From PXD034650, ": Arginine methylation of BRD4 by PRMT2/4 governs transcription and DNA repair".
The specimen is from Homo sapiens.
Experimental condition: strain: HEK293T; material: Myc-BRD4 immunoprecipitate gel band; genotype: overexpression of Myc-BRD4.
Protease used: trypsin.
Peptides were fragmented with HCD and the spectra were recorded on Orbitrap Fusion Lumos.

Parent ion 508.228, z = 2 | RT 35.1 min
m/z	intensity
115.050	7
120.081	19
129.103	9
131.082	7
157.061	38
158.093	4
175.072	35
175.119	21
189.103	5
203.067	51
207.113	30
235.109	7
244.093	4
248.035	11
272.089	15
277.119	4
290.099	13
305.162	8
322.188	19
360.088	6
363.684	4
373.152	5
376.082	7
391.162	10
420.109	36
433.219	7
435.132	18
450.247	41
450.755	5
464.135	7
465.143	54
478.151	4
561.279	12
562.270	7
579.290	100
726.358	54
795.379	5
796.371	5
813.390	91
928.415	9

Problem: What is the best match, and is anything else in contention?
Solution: {"SDSFEQFR": "99%"}

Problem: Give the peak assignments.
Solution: 175.119 [y1]; 322.188 [y2]; 450.247 [y3]; 579.290 [y4]; 726.358 [y5]; 363.684 [y5++]; 813.390 [y6]; 928.415 [y7]; 203.067 [b2]; 290.099 [b3]; 158.093 [y1-NH3]; 305.162 [y2-NH3]; 433.219 [y3-NH3]; 561.279 [y4-H2O]; 795.379 [y6-H2O]; 796.371 [y6-NH3]; 272.089 [b3-H2O]; 175.072 [a2]; 207.113 [internal SF-CO]; 235.109 [internal SF]; 277.119 [internal FE]; 120.081 [imm(F)]

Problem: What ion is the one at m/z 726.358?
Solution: The ion at m/z 726.358 is y5, corresponding to the last 5 residues (FEQFR), charge 1+.

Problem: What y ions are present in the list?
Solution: y1, y2, y3, y4, y5, y6 and y7.

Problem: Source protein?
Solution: Bromodomain-containing protein 4 (BRD4, O60885), residues 1221 to 1228.

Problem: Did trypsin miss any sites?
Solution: Missed sites: 0.